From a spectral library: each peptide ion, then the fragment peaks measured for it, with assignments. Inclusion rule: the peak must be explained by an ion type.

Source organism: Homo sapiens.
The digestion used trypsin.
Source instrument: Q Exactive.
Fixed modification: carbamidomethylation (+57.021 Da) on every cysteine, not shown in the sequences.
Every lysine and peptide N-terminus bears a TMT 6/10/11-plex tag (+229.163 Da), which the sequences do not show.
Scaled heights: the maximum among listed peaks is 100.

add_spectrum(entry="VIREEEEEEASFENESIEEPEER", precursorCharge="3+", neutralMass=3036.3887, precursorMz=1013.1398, mz=[120.0804, 175.1186, 230.1701, 241.0823, 259.0916, 301.2442, 304.1615, 513.2320, 530.2571, 581.3993, 622.3212, 659.3000, 686.8441, 722.3634, 756.8720, 765.8784, 788.3445, 830.9047, 901.4238, 988.4576], intensity=[63, 58, 28, 14, 24, 17, 58, 37, 100, 18, 29, 39, 65, 22, 52, 47, 20, 20, 23, 54], ann=["immonium F", "y1", "tag ion", "internal-EE-H2O", "internal-EE", "a1", "y2", "y4-NH3", "y4", "b3-NH3", "b8++", "y5", "b9++", "b10++", "b11-H2O++", "b11++", "y6", "b12-NH3++", "y7", "y8"])
Confidence in the match: high, 99%

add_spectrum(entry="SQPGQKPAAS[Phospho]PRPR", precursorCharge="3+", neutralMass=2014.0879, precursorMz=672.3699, mz=[112.0862, 175.1180, 230.1694, 272.1700, 317.2011, 417.2635, 445.2596, 508.2972, 525.3224, 542.8274, 626.8719, 639.7125, 640.3972, 662.3915, 696.8997, 727.3929, 833.4738], intensity=[19, 25, 100, 11, 24, 12, 36, 8, 17, 31, 14, 15, 11, 13, 32, 12, 20], ann=["immonium R-NH3", "y1", "tag ion", "y2", "b1", "a2", "b2", "y4-NH3", "y4", "b6++", "b8++", "precursor-H3PO4+++", "internal-PGQK", "b9++", "b10-H3PO4++", "b5", "y8-H3PO4"])
Confidence in the match: high, 99%

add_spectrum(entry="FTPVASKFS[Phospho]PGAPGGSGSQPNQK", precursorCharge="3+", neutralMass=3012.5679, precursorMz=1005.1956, mz=[212.1019, 230.1694, 349.2424, 376.2741, 377.2372, 450.2902, 478.2852, 487.3062, 504.3325, 595.3721, 618.3762, 668.9042, 674.4051, 703.4135, 715.4276, 745.4434, 751.9406, 780.4536, 780.9538, 815.9693, 816.4706, 826.4653, 832.4673, 987.5380, 1188.6111, 1285.6659, 1510.7705], intensity=[9, 100, 13, 22, 23, 10, 28, 5, 10, 4, 4, 4, 9, 24, 46, 6, 4, 5, 6, 5, 6, 3, 4, 4, 4, 15, 5], ann=["internal-PGG", "tag ion", "a1", "y1", "b1", "a2", "b2", "y2-NH3", "y2", "b7++", "y3", "b8++", "b4", "b9-H3PO4++", "y4", "b5", "b10-H3PO4++", "b11-H3PO4++", "b11-H3PO4++ 13C", "b12-H3PO4++", "b12-H3PO4++ 13C", "y5-NH3", "b6", "y7", "y10", "y11", "y14"])
Confidence in the match: high, 99%

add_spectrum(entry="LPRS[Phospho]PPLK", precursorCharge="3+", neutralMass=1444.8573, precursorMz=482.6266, mz=[112.0867, 230.1698, 293.7093, 298.7070, 315.2585, 333.2175, 342.2367, 343.2535, 376.2748, 382.2059, 449.9672, 489.3591, 503.3247, 579.3810, 586.4111, 683.4645], intensity=[6, 100, 7, 32, 13, 32, 4, 41, 37, 5, 10, 16, 4, 4, 33, 26], ann=["immonium R-NH3", "tag ion", "y3++", "b3++", "a1", "b4-H3PO4++", "y4++", "b1", "y1", "b4++", "precursor-H3PO4+++", "y2", "y7-H3PO4++", "b3-NH3", "y3", "y4"])
Confidence in the match: high, 99%